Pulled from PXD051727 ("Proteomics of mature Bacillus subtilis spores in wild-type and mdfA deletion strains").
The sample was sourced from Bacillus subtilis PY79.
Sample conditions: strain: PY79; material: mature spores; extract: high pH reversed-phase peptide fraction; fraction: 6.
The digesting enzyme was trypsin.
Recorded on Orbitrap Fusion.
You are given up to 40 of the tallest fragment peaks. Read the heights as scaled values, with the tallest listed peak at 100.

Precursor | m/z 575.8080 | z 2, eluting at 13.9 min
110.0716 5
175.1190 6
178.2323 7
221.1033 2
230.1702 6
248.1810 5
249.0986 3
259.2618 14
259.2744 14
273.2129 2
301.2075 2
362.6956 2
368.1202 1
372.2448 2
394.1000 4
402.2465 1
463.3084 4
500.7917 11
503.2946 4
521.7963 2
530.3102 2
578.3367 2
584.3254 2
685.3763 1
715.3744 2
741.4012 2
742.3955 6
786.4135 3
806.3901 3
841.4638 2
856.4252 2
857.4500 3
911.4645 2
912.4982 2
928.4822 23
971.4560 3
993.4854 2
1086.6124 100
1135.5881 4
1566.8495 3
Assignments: {"y1": 175.1190, "y4": 402.2465, "y5": 503.2946, "b1": 301.2075, "b2": 372.2448, "b6": 806.3901, "y7-CH4SO": 715.3744, "y8-CH4SO": 786.4135, "b4-CH4SO": 584.3254, "b5-CH4SO": 685.3763, "b6-CH4SO": 742.3955, "b7-CH4SO": 841.4638, "b8-CH4SO": 912.4982, "a1": 273.2129, "cleaved tag": 230.1702}
Interpretation: [TMT6plex]-AAM[Oxidation]ETGVAR
Confidence in the match: 90%
Calculated mass: 1149.6015 Da | Precursor mass error: -0.0 ppm | Intensity explained: 17% | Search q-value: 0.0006 | Protein: Bifunctional malic/malolactic enzyme (ytsJ, O34962) | Location: 382-390 | Observed mass: 1149.601 Da